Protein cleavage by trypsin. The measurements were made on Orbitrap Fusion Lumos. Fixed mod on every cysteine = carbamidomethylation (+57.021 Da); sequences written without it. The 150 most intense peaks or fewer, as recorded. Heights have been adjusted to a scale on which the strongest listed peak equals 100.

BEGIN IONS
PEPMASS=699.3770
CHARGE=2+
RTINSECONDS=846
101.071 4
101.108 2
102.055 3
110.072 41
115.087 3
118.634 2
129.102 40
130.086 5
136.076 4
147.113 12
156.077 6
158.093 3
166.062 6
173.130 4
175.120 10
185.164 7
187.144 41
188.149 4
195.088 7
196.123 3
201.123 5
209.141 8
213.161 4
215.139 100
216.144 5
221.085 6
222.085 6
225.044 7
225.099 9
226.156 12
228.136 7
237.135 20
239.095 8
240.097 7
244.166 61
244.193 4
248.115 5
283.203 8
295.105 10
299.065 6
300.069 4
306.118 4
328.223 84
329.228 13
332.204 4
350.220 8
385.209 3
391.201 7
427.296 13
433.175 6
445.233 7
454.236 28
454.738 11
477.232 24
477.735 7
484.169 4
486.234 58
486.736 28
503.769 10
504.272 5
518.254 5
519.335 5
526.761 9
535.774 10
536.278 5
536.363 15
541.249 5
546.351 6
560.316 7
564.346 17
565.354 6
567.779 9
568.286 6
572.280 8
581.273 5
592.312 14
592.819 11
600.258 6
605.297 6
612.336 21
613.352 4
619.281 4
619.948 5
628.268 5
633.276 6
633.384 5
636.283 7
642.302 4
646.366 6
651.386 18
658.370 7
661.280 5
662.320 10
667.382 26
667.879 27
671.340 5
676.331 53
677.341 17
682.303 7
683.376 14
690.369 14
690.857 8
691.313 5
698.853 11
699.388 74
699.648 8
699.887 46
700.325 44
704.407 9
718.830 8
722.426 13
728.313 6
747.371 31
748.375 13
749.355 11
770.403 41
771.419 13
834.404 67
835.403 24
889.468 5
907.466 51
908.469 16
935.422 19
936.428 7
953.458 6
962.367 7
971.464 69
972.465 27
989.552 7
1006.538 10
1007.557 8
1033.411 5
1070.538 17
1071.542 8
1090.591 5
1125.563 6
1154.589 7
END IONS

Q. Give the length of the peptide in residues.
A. 13 residues in total.

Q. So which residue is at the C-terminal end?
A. It is lysine (K).

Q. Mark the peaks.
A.
215.139: b2
328.223: b3
971.464: y9
834.404: y8
244.166: y2
486.234: y9++
676.331: y6
907.466: y9-CH4SO
187.144: a2
770.403: y8-CH4SO
110.072: imm H
129.102: y1-H2O
747.371: y7
454.236: y9-CH4SO++
486.736: y9++ isotope
972.465: y9 isotope
667.879: parent-CH4SO++ isotope
667.382: parent-CH4SO++
835.403: y8 isotope
477.232: y9-H2O++
612.336: y6-CH4SO
237.135: int(VH)
651.386: b6
564.346: b5
1070.538: y10
908.469: y9-CH4SO isotope
592.312: y11++
683.376: y7-CH4SO
690.369: parent-H2O++
722.426: b7
748.375: y7 isotope
329.228: b3 isotope
427.296: b4
226.156: y2-H2O
147.113: y1
454.738: y9-CH4SO++ isotope
592.819: y11++ isotope
535.774: y10++
1006.538: y10-CH4SO
503.769: y10-CH4SO++
225.099: int(HS)
704.407: b7-H2O
526.761: y10-H2O++
1007.557: b10
350.220: int(LVH)
690.857: parent-NH3++
1071.542: y10 isotope
209.141: int(VH-CO)
1154.589: b11
560.316: y11-CH4SO++
989.552: b10-H2O
185.164: int(LV-CO)
391.201: y3
477.735: y9-H2O++ isotope
953.458: y9-H2O
565.354: b5 isotope
433.175: int(PSTM(+15.99))
130.086: y1-NH3
504.272: y10-CH4SO++ isotope
216.144: b2 isotope
536.278: y10++ isotope
1090.591: b11-CH4SO
188.149: a2 isotope
213.161: int(LV)
101.108: imm K

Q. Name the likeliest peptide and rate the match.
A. {"TLLVHSAPSTM(+15.99)PK": "99%"}

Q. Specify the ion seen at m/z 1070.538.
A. mz=1070.538; ion=y10; description=the last 10 residues (VHSAPSTMPK), charge 1+

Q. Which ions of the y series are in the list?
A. y1, y2, y3, y6, y7, y8, y9, y10 and y11.

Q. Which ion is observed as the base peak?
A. m/z 215.139 is due to b2, that is, the first 2 residues (TL), charge 1+.

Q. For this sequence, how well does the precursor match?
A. Using the theoretical m/z of 699.3765, one obtains an error of +0.7 ppm.